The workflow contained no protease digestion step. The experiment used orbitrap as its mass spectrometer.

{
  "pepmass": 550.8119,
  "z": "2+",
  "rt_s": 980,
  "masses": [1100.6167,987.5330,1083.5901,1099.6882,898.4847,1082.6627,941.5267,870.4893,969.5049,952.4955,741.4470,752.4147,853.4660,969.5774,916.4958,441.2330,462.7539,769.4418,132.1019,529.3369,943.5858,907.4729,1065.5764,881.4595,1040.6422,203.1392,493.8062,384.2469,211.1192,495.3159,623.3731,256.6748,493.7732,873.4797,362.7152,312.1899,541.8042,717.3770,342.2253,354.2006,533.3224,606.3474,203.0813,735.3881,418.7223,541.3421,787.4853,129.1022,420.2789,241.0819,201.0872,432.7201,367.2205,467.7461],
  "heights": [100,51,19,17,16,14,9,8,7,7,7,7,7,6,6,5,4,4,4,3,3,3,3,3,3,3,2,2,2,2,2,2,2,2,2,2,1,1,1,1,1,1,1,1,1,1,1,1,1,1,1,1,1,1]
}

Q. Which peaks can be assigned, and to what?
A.
- 1100.6167: prec
- 898.4847: b7
- 870.4893: a7
- 952.4955: b8-NH3
- 741.4470: a6
- 752.4147: b6-NH3
- 441.2330: b7-NH3++
- 769.4418: b6
- 132.1019: y1
- 881.4595: b7-NH3
- 203.1392: y2
- 384.2469: b3
- 211.1192: b2-NH3
- 495.3159: b4-NH3
- 623.3731: b5-NH3
- 256.6748: b4++
- 873.4797: y7
- 312.1899: b5-NH3++
- 541.8042: prec-H2O++
- 717.3770: y6
- 367.2205: b3-NH3

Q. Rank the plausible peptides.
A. ARRKQEEAL [99%]

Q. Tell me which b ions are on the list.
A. b3, b4, b6 and b7.

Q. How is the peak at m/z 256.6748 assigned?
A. m/z 256.6748 corresponds to b4++, i.e. the first 4 residues (ARRK), charge 2+.

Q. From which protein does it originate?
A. GRB10-interacting GYF protein 2 (GIGYF2, Q6Y7W6), residues 786 to 794.

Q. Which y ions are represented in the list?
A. y1, y2, y6 and y7.